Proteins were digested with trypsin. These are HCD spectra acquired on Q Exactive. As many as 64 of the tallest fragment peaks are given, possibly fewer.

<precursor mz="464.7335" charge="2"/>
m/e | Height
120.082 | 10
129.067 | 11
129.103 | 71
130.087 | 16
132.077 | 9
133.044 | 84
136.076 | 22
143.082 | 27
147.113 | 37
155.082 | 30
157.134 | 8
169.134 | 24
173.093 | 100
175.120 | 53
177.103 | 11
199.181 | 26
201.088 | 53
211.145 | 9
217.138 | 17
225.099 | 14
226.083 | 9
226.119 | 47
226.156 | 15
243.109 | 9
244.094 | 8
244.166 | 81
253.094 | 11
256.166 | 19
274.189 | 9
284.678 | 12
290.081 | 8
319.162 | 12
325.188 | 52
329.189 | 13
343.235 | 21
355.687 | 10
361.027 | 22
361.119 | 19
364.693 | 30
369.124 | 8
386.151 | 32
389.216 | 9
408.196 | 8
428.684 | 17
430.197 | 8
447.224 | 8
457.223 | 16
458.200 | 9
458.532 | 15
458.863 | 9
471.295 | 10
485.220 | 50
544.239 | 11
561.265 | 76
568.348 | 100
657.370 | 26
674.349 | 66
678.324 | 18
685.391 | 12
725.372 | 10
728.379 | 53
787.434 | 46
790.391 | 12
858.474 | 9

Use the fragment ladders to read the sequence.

The precursor's neutral mass is 927.452 Da, given m/z 464.7335 and charge 2+.

Beginning at water plus a proton (19.018), read the y ions from the C-terminus:
y1 147.113: +128.095 = K
y2 244.166: +97.053 = P
y3 343.235: +99.069 = V
y4 471.295: +128.060 = Q
y5 568.348: +97.053 = P
y6 728.379: +160.031 = C(+57.02)
Last y -> MH+ (whole peptide): 200.08 = maybe A + E; order not shown

Starting from a proton (1.007), the b series reads from the N-terminus:
b2 201.088: +200.081 = maybe A + E; order not shown
b3 361.119: +160.031 = C(+57.02)

The steps fix (200.081 Da)C(+57.02)PQVPK, where a mass stands for residues that they leave open.

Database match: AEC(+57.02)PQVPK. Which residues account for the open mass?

The gap of 200.081 is AE, calculated 200.080.
Its calculated mass is 927.448 Da, and the precursor gives 927.452.

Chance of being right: 0.99
Peak annotations: 147.11 [y1], 244.17 [y2], 343.24 [y3], 471.30 [y4], 568.35 [y5], 284.68 [y5(2+)], 728.38 [y6], 364.69 [y6(2+)], 201.09 [b2], 361.12 [b3], 129.10 [y1-H2O], 130.09 [y1-NH3], 226.16 [y2-H2O], 173.09 [a2], 325.19 [PQV internal], 386.15 [C(+57.02)PQ internal], 485.22 [C(+57.02)PQV internal], 133.04 [Imm-C(cam)]